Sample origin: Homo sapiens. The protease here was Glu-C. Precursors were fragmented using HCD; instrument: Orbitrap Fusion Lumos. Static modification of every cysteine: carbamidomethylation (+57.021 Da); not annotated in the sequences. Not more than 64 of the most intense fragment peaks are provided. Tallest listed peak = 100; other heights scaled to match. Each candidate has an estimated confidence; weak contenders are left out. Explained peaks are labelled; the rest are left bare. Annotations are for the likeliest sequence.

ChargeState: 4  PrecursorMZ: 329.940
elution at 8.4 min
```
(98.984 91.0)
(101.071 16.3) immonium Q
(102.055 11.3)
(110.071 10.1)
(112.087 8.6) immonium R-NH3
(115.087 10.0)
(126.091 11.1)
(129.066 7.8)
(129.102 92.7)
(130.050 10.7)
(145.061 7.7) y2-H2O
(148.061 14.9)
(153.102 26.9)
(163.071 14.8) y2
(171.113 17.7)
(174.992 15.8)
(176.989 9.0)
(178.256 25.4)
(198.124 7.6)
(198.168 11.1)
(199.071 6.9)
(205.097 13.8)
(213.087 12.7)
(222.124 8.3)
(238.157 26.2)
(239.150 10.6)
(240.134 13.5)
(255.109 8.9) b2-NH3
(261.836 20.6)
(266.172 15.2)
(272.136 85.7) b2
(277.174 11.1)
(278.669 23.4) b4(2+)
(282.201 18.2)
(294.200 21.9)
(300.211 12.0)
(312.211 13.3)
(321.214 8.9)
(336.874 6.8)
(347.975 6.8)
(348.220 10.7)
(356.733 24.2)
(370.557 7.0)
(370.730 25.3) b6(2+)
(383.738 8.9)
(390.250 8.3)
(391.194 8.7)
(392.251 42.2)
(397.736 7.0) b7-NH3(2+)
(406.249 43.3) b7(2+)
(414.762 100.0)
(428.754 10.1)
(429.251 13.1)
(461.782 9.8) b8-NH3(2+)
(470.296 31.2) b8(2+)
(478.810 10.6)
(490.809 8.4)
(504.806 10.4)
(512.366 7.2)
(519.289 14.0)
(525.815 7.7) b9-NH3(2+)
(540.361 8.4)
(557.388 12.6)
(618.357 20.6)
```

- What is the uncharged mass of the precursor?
  1315.731 Da, where the mass equals 4 times (m/z − 1.00728).

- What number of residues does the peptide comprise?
  Its length is 12 residues.

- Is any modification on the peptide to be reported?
  No.

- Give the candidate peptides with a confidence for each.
  1) RDKRLAAKQSSG - 99%